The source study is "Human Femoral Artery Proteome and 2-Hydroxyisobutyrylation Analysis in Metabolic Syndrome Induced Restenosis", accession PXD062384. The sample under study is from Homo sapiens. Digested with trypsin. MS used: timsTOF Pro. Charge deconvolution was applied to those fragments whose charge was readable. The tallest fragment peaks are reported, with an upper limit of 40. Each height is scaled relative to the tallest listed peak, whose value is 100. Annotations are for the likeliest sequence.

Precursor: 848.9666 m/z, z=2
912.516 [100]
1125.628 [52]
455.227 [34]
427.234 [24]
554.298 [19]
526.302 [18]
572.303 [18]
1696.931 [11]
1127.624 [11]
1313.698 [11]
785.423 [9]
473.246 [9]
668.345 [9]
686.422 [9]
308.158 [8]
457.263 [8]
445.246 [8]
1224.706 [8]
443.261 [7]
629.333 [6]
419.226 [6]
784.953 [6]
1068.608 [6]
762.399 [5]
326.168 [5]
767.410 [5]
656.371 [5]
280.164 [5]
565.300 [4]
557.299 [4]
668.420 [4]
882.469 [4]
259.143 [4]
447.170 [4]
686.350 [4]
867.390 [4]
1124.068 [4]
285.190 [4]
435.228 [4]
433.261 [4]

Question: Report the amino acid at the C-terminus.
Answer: Arginine [R].

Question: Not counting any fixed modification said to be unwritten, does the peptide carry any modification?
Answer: Modifications to report: none.

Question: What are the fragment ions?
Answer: 686.422: y6; 912.516: y8; 1068.608: y10; 1125.628: y11; 1224.706: y12; 326.168: b3; 473.246: b4; 572.303: b5; 629.333: b6; 686.350: b7; 785.423: b8; 882.469: b9; 668.420: y6-18; 526.302: y10-17(2+); 308.158: b3-18; 455.227: b4-18; 554.298: b5-18; 668.345: b7-18; 767.410: b8-18; 445.246: a4; 1696.931: precursor

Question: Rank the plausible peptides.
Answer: EPVFVGGVPESLLTPR (confident)

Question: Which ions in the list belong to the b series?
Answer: b3, b4, b5, b6, b7, b8 and b9.

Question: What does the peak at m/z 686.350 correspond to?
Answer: That peak, m/z 686.350, is b7: the first 7 residues (EPVFVGG), charge 1+.

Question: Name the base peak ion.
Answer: m/z 912.516 = y8; the last 8 residues (PESLLTPR), charge 1+.

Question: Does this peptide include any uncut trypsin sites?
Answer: It has none.